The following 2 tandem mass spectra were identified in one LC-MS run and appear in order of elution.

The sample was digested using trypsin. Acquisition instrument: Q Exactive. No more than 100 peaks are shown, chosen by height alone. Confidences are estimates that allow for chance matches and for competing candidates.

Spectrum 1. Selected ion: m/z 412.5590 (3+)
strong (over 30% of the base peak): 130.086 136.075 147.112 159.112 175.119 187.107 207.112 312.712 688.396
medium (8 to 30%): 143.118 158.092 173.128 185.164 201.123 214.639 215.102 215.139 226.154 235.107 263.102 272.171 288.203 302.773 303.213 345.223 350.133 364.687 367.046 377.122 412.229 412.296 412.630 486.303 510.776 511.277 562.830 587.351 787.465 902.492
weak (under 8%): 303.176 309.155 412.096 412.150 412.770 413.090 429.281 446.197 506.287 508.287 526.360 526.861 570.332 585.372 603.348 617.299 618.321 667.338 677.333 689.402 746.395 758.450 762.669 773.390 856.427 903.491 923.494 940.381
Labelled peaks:
m/z 147.112: y1+
m/z 429.281: y4+
m/z 486.303: y5+
m/z 587.351: y6+
m/z 688.396: y7+
m/z 787.465: y8+
m/z 902.492: y9+
m/z 187.107: b2+
m/z 130.086: y1-NH3+
m/z 159.112: a2+
m/z 350.133: int. SFD
m/z 689.402: y7+ iso1
m/z 903.491: y9+ iso1
What it could be: {"VSFDVTTGPKGK": "98%"}
Precursor error: -0.5 ppm | Share of listed intensity explained: 30% | Residues whose order the peaks leave open: V1-S2, P9-G11

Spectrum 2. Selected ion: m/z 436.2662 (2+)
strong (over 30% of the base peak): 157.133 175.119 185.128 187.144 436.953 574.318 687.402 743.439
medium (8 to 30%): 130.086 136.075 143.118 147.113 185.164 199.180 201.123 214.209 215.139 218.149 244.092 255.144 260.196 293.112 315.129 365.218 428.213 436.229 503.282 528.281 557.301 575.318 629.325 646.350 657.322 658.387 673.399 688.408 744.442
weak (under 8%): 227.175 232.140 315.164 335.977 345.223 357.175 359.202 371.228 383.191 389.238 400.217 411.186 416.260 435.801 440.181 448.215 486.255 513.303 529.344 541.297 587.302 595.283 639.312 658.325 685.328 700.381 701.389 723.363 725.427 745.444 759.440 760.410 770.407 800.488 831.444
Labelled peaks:
m/z 147.113: y1+
m/z 260.196: y2+
m/z 389.238: y3+
m/z 503.282: y4+
m/z 574.318: y5+
m/z 687.402: y6+
m/z 800.488: y7+
m/z 185.128: b2+
m/z 130.086: y1-NH3+
m/z 371.228: y3-H2O+
m/z 486.255: y4-NH3+
m/z 157.133: a2+
m/z 315.129: int. ANE
m/z 357.175: int. NEL
m/z 428.213: int. IANE
m/z 575.318: y5+ iso1
m/z 688.408: y6+ iso1
What it could be: {"ALIANELK": "99%"}
Precursor error: +0.4 ppm | Share of listed intensity explained: 39% | Residues whose order the peaks leave open: none
Apparently also in the isolation window: TLEYFAK, 2+, precursor 436.23. Ions: b2+ 215.139, y2+ 218.149, y3+ 365.218, y4+ 528.281, y5+ 657.322, y6+ 770.407